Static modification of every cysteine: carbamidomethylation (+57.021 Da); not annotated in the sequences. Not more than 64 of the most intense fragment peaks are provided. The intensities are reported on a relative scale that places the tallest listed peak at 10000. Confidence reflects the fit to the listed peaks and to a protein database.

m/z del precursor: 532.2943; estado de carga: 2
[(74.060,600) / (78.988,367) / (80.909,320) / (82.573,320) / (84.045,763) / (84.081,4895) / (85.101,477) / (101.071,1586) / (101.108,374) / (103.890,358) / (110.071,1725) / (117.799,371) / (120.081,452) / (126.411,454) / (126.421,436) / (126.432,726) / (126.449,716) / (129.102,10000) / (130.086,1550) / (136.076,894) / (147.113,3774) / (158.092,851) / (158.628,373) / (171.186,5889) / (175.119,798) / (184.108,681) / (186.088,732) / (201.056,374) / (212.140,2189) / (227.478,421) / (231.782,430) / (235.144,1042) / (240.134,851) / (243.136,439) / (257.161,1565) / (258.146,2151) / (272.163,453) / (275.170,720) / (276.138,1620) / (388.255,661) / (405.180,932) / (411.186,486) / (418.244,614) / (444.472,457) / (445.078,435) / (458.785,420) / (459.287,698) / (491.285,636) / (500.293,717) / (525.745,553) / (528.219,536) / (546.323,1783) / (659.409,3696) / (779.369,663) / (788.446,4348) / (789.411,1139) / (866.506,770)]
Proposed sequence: M(ox)KELSALQK
Match confidence: confident
Next best: none close
Mods: oxidation on M1
Molecular formula: C45H82N12O15S
Monoisotopic mass: 1062.5743 Da
Mass error: -0.3 ppm
Cleavages seen: 7 of 8
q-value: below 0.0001
Organism: Sordaria macrospora
Identified fragments: 84.045 -> immonium E-18, 84.081 -> immonium K-17, 101.071 -> immonium Q, 101.108 -> immonium K, 129.102 -> y1-18, 130.086 -> y1-17, 147.113 -> y1, 212.140 -> b2-64, 257.161 -> y2-18, 258.146 -> y2-17, 275.170 -> y2, 276.138 -> b2, 388.255 -> y3, 405.180 -> b3, 459.287 -> y4, 500.293 -> precursor-64^2, 546.323 -> y5, 659.409 -> y6, 788.446 -> y7, 789.411 -> b7

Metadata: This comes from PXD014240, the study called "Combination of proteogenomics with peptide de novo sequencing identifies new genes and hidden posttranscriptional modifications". Derived from Sordaria macrospora. Conditions of this sample: strain: R19027 (wild type); genotype: wild type; genome: PRJNA391581; material: mycelium; time: 7 days; medium: BMM liquid medium; method: trypsin digestion, pH 8. Peptides were generated by digestion with trypsin.